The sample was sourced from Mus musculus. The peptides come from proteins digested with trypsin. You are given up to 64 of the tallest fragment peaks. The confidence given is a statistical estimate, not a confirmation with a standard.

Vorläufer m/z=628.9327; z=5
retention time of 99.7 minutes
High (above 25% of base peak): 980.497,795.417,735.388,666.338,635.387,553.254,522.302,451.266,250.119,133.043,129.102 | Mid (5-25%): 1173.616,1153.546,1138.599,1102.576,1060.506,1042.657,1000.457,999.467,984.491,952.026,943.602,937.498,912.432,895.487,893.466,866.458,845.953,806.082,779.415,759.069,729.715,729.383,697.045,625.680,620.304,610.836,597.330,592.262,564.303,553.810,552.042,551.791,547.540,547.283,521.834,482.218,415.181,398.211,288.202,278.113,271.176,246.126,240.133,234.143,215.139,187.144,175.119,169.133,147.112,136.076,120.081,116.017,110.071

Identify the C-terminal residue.
R (arginine).

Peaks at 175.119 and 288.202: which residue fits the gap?
The match is leucine or isoleucine (L/I): gap 113.083, residue mass 113.084.

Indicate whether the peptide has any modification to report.
Yes, as follows: deamidation on N1 and carbamidomethylation on C23.

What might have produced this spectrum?
N(+0.98)SKPIHTTILNPHVHVIGEDAAC(+57.02)IAYIR (0.85) or NSKPIHTTILN(+0.98)PHVHVIGEDAAC(+57.02)IAYIR (0.05)

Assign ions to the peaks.
110.071 imm(H)
133.043 imm(C(cam))
136.076 imm(Y)
175.119 y1
187.144 int(TI-CO)
215.139 int(TI)
271.176 y2-NH3
288.202 y2
398.211 y6++
415.181 int(IGED)
451.266 y3
522.302 y4
553.810 b10++
564.303 b15+++
597.330 b16+++
610.836 b11++
635.387 y5
697.045 b19+++
735.388 b20+++
759.069 b21+++
779.415 b7
795.417 y6
845.953 b15++
866.458 y7
895.487 b16++
937.498 y8
952.026 b17++
1102.576 b20++
1173.616 b22++